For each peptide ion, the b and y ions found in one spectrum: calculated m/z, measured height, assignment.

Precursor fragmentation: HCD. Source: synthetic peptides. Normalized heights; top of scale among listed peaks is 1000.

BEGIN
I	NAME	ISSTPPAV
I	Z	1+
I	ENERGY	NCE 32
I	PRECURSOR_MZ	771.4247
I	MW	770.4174
#m/z (Th),Intensity,ion
201.123,20,b2
286.176,140,y3
383.229,1000,y4
484.277,20,y5
END

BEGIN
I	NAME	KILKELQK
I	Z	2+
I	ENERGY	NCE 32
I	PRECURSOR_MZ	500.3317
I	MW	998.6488
#m/z (Th),Intensity,ion
147.113,209,y1
242.186,154,b2
275.171,66,y2
355.270,99,b3
388.255,132,y3
436.284,55,y7^2
517.298,198,y4
645.393,264,y5
725.492,99,b6
758.477,1000,y6
853.551,165,b7
871.561,472,y7
END

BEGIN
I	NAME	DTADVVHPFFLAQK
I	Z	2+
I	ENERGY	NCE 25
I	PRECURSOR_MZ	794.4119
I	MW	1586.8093
#m/z (Th),Intensity,ion
147.113,182,y1
217.082,91,b2
275.171,182,y2
346.208,182,y3
403.146,455,b4
494.274,182,y8^2
502.214,545,b5
593.343,182,y10^2
601.283,273,b6
650.856,182,y11^2
686.375,182,y12^2
736.898,273,y13^2
738.342,545,b7
850.482,1000,y7
987.541,636,y8
1086.609,364,y9
1242.615,91,b11
1313.652,182,b12
END

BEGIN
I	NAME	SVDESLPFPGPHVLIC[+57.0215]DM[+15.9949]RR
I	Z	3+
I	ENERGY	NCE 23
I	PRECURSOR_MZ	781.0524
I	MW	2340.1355
#m/z (Th),Intensity,ion
175.119,20,y1
187.108,30,b2
302.135,30,b3
431.177,30,b4
518.209,40,b5
631.293,60,b6
632.304,20,b12^2
733.871,80,y12^2
807.406,20,y13^2
855.932,1000,y14^2
912.474,70,y15^2
955.990,80,y16^2
1020.511,20,y17^2
1078.025,50,y18^2
END

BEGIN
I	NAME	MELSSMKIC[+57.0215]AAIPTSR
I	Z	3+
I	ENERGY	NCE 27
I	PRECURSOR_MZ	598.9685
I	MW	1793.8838
#m/z (Th),Intensity,ion
175.119,40,y1
230.629,130,y4^2
261.090,610,b2
287.171,10,y5^2
363.199,20,y3
374.174,110,b3
438.224,20,y8^2
460.251,790,y4
461.206,30,b4
540.748,20,b9^2
548.238,10,b5
558.813,70,y10^2
573.336,100,y5
576.267,30,b10^2
611.785,40,b11^2
624.334,90,y11^2
644.373,110,y6
667.850,200,y12^2
679.279,10,b6
711.366,640,y13^2
715.410,100,y7
767.908,1000,y14^2
832.429,290,y15^2
875.440,190,y8
920.458,20,b8
988.524,110,y9
1116.619,20,y10
1222.563,100,b11
1335.647,20,b12
END

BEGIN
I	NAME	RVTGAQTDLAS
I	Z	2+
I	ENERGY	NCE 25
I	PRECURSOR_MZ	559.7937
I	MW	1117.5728
#m/z (Th),Intensity,ion
106.050,60,y1
177.087,320,y2
256.177,40,b2
290.171,30,y3
307.174,100,b6^2
357.224,30,b3
357.698,70,b7^2
405.198,10,y4
414.246,20,b4
415.212,1000,b8^2
471.754,680,b9^2
485.283,90,b5
506.246,20,y5
507.272,320,b10^2
613.342,160,b6
714.389,50,b7
829.416,760,b8
942.500,380,b9
1013.537,30,b10
END

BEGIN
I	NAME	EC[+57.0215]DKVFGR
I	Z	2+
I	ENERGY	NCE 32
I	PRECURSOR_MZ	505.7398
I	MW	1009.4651
#m/z (Th),Intensity,ion
175.119,310,y1
232.140,320,y2
290.081,90,b2
303.690,130,y5^2
361.203,80,y6^2
379.209,1000,y3
405.107,20,b3
441.219,360,y7^2
478.277,910,y4
606.372,410,y5
632.271,50,b5
721.399,660,y6
881.430,40,y7
END